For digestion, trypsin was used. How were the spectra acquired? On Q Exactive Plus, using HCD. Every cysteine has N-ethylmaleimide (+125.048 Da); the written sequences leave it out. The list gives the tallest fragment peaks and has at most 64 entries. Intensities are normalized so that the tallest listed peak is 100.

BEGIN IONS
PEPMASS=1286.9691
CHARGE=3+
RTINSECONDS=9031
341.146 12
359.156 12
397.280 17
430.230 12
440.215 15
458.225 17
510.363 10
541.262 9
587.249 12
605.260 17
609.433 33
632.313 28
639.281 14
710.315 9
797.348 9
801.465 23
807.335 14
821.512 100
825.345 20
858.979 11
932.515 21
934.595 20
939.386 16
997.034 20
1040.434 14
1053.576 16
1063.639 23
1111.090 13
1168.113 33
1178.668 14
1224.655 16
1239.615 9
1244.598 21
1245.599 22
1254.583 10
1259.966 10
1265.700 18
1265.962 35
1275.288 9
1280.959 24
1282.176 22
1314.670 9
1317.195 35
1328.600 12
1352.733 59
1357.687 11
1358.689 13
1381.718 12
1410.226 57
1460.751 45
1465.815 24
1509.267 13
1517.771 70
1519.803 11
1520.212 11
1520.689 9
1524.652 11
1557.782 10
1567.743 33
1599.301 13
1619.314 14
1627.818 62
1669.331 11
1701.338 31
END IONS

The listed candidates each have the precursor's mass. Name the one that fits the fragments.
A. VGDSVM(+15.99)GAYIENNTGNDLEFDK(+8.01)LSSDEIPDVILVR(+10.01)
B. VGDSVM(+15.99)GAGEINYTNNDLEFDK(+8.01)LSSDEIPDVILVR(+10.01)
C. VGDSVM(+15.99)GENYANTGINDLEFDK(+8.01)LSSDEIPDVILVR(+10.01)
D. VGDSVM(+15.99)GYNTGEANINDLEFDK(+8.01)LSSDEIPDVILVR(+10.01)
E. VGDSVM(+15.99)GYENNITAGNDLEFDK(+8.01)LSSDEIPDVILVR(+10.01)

The answer is VGDSVM(+15.99)GYNTGEANINDLEFDK(+8.01)LSSDEIPDVILVR(+10.01), option D. Totals of matched b and y ions: 24 for A, 24 for B, 25 for C, 33 for D and 26 for E.

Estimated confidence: 0.99
Assigned peaks: 341.146 (b4-H2O), 359.156 (b4), 397.280 (y3), 430.230 (a5), 440.215 (b5-H2O), 458.225 (b5), 510.363 (y4), 541.262 (b6-CH4SO), 587.249 (b6-H2O), 605.260 (b6), 609.433 (y5), 797.348 (a8), 801.465 (y14^2+), 807.335 (b8-H2O), 821.512 (y7), 825.345 (b8), 858.979 (y15^2+), 932.515 (y16^2+), 934.595 (y8), 939.386 (b9), 997.034 (y17^2+), 1040.434 (b10), 1053.576 (y18^2+), 1063.639 (y9), 1111.090 (y19^2+), 1168.113 (y20^2+), 1178.668 (y10), 1224.655 (y21^2+), 1265.700 (y11), 1280.959 (precursor-H2O^3+), 1317.195 (y23^2+), 1352.733 (y12), 1381.718 (y24^2+), 1410.226 (y25^2+), 1460.751 (y26^2+), 1465.815 (y13), 1509.267 (y27-NH3^2+), 1517.771 (y27^2+), 1524.652 (b15), 1599.301 (y28^2+), 1619.314 (y29-NH3^2+), 1627.818 (y29^2+), 1669.331 (y30-CH4SO^2+), 1701.338 (y30^2+)